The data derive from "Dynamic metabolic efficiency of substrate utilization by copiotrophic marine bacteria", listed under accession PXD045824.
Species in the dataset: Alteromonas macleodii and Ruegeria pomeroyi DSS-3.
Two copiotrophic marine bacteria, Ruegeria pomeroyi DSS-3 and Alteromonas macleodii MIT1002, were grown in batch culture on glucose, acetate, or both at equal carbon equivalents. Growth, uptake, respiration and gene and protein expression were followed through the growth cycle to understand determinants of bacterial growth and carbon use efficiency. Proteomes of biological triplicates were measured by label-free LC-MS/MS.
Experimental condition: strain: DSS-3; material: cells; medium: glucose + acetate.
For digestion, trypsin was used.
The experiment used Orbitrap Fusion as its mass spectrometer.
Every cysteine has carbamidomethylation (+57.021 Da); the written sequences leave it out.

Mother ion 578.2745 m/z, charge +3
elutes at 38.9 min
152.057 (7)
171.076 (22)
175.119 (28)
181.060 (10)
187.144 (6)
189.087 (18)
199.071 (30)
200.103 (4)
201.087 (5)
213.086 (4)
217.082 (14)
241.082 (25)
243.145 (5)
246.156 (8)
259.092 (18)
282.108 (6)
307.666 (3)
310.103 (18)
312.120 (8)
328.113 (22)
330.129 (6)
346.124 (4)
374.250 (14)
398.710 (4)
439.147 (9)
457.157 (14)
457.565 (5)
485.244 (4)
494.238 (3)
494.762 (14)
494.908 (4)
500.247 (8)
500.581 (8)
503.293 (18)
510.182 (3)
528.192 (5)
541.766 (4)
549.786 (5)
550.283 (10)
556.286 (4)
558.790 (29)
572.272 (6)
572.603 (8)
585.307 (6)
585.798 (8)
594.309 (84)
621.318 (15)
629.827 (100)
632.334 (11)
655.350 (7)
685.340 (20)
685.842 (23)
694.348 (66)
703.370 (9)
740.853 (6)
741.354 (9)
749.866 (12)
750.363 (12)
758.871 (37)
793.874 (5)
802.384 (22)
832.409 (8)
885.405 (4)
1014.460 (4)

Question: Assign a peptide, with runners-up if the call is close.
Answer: ESEEAAQREAEEKAR (0.99)

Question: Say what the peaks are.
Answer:
* 175.119 = y1
* 246.156 = y2
* 374.250 = y3
* 503.293 = y4
* 632.334 = y5
* 703.370 = y6
* 832.409 = y7
* 494.762 = y8 2+
* 558.790 = y9 2+
* 594.309 = y10 2+
* 629.827 = y11 2+
* 694.348 = y12 2+
* 758.871 = y13 2+
* 802.384 = y14 2+
* 217.082 = b2
* 346.124 = b3
* 243.145 = y4-H2O 2+
* 307.666 = y5-H2O 2+
* 549.786 = y9-H2O 2+
* 550.283 = y9-NH3 2+
* 585.307 = y10-H2O 2+
* 585.798 = y10-NH3 2+
* 621.318 = y11-NH3 2+
* 685.340 = y12-H2O 2+
* 685.842 = y12-NH3 2+
* 749.866 = y13-H2O 2+
* 750.363 = y13-NH3 2+
* 793.874 = y14-NH3 2+
* 199.071 = b2-H2O
* 328.113 = b3-H2O
* 457.157 = b4-H2O
* 528.192 = b5-H2O
* 189.087 = a2
* 572.272 = parent-H2O 3+
* 572.603 = parent-NH3 3+
* 200.103 = internal AQ
* 201.087 = internal EA
* 241.082 = internal EE-H2O
* 259.092 = internal EE
* 312.120 = internal EEA-H2O
* 330.129 = internal EEA
* 485.244 = internal AQRE

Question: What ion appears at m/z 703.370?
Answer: m/z 703.370, ion y6, the last 6 residues (AEEKAR), charge 1+.

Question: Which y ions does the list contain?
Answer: y1, y2, y3, y4, y5, y6, y7, y8, y9, y10, y11, y12, y13 and y14.